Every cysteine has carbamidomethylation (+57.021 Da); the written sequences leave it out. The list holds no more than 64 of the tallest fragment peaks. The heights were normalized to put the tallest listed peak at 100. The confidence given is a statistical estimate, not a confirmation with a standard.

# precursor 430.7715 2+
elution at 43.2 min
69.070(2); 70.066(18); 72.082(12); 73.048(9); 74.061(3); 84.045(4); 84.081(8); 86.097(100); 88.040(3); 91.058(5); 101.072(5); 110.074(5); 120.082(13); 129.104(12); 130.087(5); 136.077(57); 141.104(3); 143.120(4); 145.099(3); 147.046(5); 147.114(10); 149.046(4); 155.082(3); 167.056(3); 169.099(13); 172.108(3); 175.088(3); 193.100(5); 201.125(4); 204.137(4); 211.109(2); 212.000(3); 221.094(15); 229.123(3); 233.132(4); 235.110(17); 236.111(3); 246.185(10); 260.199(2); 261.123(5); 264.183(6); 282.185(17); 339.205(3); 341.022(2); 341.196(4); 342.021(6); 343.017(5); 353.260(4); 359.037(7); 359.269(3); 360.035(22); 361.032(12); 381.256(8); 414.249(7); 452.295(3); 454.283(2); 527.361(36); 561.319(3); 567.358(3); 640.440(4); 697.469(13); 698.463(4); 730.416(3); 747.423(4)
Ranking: {"YGIPAIVK": "99%"}
Mods: none | Formula: C42H69N9O10 | Mass error: +13.6 ppm | Share of listed intensity explained: 63% | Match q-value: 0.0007 | Protein match: Junction plakoglobin (JUP, P14923) | Taxon: Homo sapiens | Precursor neutral mass: 859.528 Da | Order not fixed by the main ion series: P4-A5
Annotated peaks: 147.114 (y1), 246.185 (y2), 359.269 (y3), 527.361 (y5), 264.183 (y5²⁺), 640.440 (y6), 697.469 (y7), 221.094 (b2), 129.104 (y1-H2O), 130.087 (y1-NH3), 193.100 (a2), 141.104 (internal-PA-CO), 169.099 (internal-PA), 282.185 (internal-IPA), 339.205 (internal-GIPA), 381.256 (internal-PAIV), 70.066 (imm P), 72.082 (imm V), 84.081 (imm K-NH3), 86.097 (imm L/I), 136.077 (imm Y)

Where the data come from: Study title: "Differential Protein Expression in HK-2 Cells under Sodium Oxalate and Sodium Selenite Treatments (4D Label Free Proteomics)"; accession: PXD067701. Species sampled: Homo sapiens. Sample details: strain: HK-2; material: cells. Enzyme: trypsin. The instrument in this experiment was Q Exactive; ions were fragmented by HCD.